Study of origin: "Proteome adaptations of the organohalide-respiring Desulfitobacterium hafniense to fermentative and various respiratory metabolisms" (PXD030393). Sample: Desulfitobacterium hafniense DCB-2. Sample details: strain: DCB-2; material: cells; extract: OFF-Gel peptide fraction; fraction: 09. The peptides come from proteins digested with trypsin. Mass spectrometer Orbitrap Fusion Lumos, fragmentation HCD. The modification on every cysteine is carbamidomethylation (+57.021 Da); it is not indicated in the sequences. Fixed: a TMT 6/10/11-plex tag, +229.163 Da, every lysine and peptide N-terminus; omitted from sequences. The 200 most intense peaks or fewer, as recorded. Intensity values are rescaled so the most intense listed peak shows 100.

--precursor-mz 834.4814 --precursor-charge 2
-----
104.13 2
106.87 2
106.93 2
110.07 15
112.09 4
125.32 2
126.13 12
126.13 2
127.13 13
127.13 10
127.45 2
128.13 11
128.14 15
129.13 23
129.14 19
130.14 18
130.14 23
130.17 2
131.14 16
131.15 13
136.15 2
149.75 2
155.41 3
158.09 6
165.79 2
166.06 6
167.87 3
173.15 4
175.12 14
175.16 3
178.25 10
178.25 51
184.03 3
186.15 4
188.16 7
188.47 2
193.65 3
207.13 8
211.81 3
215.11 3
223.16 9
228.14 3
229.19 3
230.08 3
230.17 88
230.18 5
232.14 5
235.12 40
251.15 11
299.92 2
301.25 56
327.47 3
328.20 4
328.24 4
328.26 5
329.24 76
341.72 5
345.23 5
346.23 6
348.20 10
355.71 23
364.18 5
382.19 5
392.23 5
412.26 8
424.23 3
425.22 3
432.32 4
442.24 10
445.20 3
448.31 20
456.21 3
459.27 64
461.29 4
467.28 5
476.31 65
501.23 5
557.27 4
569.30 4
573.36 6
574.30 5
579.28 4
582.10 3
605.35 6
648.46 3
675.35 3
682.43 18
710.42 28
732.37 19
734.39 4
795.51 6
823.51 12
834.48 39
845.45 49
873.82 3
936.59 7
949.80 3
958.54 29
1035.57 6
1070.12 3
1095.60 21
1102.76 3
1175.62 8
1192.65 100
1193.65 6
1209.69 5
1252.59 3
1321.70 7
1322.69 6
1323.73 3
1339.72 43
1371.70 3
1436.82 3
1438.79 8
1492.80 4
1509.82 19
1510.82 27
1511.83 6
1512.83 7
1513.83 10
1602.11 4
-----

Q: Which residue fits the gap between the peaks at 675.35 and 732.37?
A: They sit 57.02 apart, and that matches glycine (G) (residue mass 57.02).

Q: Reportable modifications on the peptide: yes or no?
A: None to report.

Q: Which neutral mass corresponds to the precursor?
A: It is 1666.948 Da, since (m/z − 1.00728) × 2 gives that value.

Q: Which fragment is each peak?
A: 110.07 imm. H | 112.09 imm. R-NH3 | 126.13 reporter ion | 126.13 reporter ion | 127.13 reporter ion | 127.13 reporter ion | 128.13 reporter ion | 128.14 reporter ion | 129.13 reporter ion | 129.14 reporter ion | 130.14 reporter ion | 130.14 reporter ion | 131.14 reporter ion | 131.15 reporter ion | 158.09 y1-NH3 | 175.12 y1 | 207.13 internal-PH-CO | 215.11 y2-NH3 | 223.16 internal-HI-CO | 228.14 internal-NL | 230.08 internal-DN | 230.17 intact tag | 232.14 y2 | 235.12 internal-PH | 251.15 internal-HI | 301.25 a1 | 328.20 y3-NH3 | 329.24 b1 | 345.23 y3 | 348.20 internal-PHI | 382.19 internal-FPH | 442.24 y4-NH3 | 448.31 a2 | 459.27 y4 | 461.29 internal-PHIL | 476.31 b2 | 557.27 y5-NH3 | 573.36 b3 | 574.30 y5 | 605.35 b9^2 | 675.35 y6 | 682.43 a4 | 710.42 b4 | 732.37 y7 | 795.51 a5 | 823.51 b5 | 834.48 parent^2 | 845.45 y8 | 936.59 b6 | 958.54 y9 | 1095.60 y10 | 1175.62 y11-NH3 | 1192.65 y11 | 1193.65 y11 13C | 1209.69 b9 | 1321.70 y12-H2O | 1322.69 y12-NH3 | 1323.73 b10 | 1339.72 y12 | 1436.82 b11

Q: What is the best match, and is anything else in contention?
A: {"VFPHILGTDNLGR": "high"}

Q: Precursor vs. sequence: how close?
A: Computed m/z 834.4752, giving +7.5 ppm error.